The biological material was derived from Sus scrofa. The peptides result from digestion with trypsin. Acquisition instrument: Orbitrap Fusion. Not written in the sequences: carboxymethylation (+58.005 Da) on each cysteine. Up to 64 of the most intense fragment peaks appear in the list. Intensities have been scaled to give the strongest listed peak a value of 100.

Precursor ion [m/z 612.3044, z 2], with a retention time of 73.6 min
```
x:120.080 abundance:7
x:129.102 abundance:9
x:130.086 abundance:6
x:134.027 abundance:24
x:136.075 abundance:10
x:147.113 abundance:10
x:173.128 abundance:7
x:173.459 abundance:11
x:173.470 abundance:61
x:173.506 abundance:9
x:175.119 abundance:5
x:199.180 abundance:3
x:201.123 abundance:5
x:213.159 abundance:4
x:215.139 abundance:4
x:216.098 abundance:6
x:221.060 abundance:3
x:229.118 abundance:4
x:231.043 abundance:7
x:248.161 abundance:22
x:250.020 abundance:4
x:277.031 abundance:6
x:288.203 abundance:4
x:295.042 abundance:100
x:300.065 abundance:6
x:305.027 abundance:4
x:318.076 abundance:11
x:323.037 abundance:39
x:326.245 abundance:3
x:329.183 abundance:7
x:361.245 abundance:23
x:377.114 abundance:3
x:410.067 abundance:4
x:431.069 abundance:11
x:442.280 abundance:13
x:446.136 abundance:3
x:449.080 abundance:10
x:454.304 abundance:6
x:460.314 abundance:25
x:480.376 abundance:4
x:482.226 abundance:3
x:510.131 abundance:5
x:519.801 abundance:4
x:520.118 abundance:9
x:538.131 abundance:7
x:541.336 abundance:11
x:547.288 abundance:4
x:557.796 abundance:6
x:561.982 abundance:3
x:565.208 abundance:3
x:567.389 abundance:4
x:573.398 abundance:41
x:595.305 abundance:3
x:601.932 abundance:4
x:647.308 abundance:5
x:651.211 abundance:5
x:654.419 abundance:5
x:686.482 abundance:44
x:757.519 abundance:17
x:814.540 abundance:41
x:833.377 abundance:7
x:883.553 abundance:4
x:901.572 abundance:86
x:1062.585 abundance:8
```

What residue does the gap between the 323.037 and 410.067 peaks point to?
Delta = 87.030; match: serine (S) (residue mass 87.032).

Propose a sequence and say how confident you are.
CCSGAIIVLTK
Certainty: 99%

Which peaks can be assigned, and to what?
147.113 [y1+] | 248.161 [y2+] | 361.245 [y3+] | 460.314 [y4+] | 573.398 [y5+] | 686.482 [y6+] | 757.519 [y7+] | 814.540 [y8+] | 901.572 [y9+] | 1062.585 [y10+] | 323.037 [b2+] | 410.067 [b3+] | 538.131 [b5+] | 651.211 [b6+] | 129.102 [y1-H2O+] | 130.086 [y1-NH3+] | 442.280 [y9-H2O++] | 305.027 [b2-H2O+] | 449.080 [b4-H2O+] | 520.118 [b5-H2O+] | 134.027 [a1+] | 295.042 [a2+] | 510.131 [a5+] | 213.159 [int. IV] | 215.139 [int. LT] | 216.098 [int. SGA] | 326.245 [int. IIV] | 329.183 [int. SGAI] | 377.114 [int. CSGA]

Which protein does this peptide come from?
Pyruvate kinase (A0A480JGH8), residues 423 to 433 (not unique: other genes encoding it, 1).

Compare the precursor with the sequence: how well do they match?
Computed m/z 612.3041, giving +0.4 ppm error.